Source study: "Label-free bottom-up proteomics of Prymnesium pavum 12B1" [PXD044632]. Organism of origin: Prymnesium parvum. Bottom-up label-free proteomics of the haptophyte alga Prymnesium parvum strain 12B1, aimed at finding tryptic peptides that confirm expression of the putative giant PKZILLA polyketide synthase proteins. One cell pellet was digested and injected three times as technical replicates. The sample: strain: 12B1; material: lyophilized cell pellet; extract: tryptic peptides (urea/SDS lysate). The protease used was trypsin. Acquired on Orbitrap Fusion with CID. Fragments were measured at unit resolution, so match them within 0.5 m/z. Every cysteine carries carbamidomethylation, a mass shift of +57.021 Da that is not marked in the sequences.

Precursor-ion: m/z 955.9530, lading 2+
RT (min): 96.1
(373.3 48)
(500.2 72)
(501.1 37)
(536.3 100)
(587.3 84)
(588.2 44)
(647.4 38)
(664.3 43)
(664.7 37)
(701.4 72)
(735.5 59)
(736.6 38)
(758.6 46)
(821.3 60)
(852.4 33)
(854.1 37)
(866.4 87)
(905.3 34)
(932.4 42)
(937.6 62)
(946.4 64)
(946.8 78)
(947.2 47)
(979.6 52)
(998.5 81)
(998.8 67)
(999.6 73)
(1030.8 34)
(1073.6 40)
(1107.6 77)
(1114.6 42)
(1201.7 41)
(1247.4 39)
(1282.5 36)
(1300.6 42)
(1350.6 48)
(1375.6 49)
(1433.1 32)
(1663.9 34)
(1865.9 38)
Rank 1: CSGTIDAVQLMAGAYPTR
Probability: 90%
Runners-up: nothing close
Elemental formula: C80H131N23O27S2; Precursor mass error: -5.8 ppm; Bond coverage: 8 of 17; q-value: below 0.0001; Protein match: Calmodulin (AB1Y20_001329, A0AB34KD48); Location: 660-677; Taxon: Prymnesium parvum; Order not fixed by the main ion series: C1-S2, G3-V8, G13-A14, P16-R18
Marked peaks: 373.3 is y3; 536.3 is y4; 664.3 is y6; 735.5 is y7; 866.4 is y8; 979.6 is y9; 1107.6 is y10; 1663.9 is y16; 932.4 is b9; 1375.6 is b14; 946.8 is p-H2O 2+